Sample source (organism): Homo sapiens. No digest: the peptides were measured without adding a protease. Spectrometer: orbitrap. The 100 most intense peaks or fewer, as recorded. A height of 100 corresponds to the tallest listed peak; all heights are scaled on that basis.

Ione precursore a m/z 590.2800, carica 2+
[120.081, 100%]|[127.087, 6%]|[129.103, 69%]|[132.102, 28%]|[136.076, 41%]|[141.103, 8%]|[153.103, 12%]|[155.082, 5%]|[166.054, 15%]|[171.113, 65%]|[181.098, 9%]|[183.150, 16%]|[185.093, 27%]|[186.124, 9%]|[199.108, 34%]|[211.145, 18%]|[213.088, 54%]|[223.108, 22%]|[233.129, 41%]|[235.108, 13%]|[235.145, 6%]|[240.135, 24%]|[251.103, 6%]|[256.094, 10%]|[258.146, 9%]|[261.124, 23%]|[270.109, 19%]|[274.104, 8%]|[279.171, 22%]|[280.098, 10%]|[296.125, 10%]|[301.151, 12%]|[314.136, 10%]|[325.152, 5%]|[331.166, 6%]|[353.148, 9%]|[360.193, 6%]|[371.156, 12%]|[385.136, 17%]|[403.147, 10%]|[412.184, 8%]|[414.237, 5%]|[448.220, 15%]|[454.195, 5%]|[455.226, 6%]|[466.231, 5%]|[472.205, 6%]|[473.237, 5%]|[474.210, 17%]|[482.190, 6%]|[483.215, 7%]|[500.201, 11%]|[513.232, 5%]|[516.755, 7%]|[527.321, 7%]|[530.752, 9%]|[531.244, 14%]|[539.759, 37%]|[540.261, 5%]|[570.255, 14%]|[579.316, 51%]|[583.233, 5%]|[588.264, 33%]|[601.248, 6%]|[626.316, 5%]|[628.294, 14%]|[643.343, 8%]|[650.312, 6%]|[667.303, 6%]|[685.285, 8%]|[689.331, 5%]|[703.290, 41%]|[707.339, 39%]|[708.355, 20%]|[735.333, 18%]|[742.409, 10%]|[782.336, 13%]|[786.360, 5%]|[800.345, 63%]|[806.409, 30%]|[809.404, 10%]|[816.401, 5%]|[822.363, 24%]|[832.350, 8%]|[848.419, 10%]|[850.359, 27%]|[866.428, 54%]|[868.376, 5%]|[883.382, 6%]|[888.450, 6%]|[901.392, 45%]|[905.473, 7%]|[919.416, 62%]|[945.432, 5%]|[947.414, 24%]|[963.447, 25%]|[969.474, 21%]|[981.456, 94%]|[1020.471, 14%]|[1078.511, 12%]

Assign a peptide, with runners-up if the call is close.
{"TPDGTEKGDFL": "99%"}

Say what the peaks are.
120.081 is imm. F, 132.102 is y1, 171.113 is a2, 181.098 is b2-H2O, 199.108 is b2, 256.094 is int. DGT-H2O, 270.109 is int. PDG, 274.104 is int. DGT, 279.171 is y2, 296.125 is b3-H2O, 301.151 is int. KGD, 314.136 is b3, 353.148 is b4-H2O, 371.156 is b4, 403.147 is int. DGTE, 448.220 is int. KGDF, 454.195 is b5-H2O, 472.205 is b5, 500.201 is int. PDGTE, 530.752 is y10-H2O²⁺, 531.244 is y10-NH3²⁺, 539.759 is y10²⁺, 540.261 is y10²⁺ M+1, 579.316 is y5, 583.233 is b6-H2O, 601.248 is b6, 628.294 is int. PDGTEK, 708.355 is y6, 786.360 is b8, 809.404 is y7, 848.419 is y8-H2O, 866.428 is y8, 883.382 is b9-H2O, 901.392 is b9, 963.447 is y9-H2O, 981.456 is y9, 1078.511 is y10

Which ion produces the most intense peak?
m/z 120.081 is due to imm. F, that is, the immonium ion of phenylalanine.

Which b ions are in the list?
b2, b3, b4, b5, b6, b8 and b9.

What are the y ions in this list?
y1, y2, y5, y6, y7, y8, y9 and y10.